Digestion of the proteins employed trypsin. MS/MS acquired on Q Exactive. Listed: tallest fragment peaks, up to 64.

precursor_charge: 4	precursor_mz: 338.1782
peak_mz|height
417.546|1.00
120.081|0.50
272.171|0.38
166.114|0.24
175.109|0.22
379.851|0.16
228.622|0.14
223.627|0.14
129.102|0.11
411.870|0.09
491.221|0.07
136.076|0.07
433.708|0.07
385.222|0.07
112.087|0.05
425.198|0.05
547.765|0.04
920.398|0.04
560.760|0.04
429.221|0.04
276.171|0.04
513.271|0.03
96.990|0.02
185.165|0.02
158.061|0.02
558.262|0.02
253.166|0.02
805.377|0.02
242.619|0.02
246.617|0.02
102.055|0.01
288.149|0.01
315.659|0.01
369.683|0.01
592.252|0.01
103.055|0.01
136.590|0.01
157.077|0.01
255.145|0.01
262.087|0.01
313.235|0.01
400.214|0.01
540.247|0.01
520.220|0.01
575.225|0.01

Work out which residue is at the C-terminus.
Arginine [R].

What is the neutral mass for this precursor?
The m/z less the proton mass (1.00728), all multiplied by 4, is 1348.684 Da.

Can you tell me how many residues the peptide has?
10 residues.

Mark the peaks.
- y9³⁺, 417.546
- y2²⁺, 166.114
- y8³⁺, 379.851
- y3²⁺, 223.627
- y7²⁺, 491.221
- Imm-Y, 136.076
- y6²⁺, 433.708
- internal-LRD, 385.222
- Imm-R-NH3, 112.087
- y6-NH3²⁺, 425.198
- y8-NH3²⁺, 560.760
- y3-NH3, 429.221
- a2, 185.165
- y4-NH3, 558.262
- Imm-E, 102.055
- y4²⁺, 288.149
- y5²⁺, 369.683

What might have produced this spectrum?
VLRDQYEDRR, 99%

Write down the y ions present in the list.
y2, y3, y4, y5, y6, y7, y8 and y9.

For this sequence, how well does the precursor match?
The calculated m/z is 338.1785, so the error is -0.8 ppm.

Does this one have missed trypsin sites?
The chain stayed uncut after R3 and R9, which makes 2.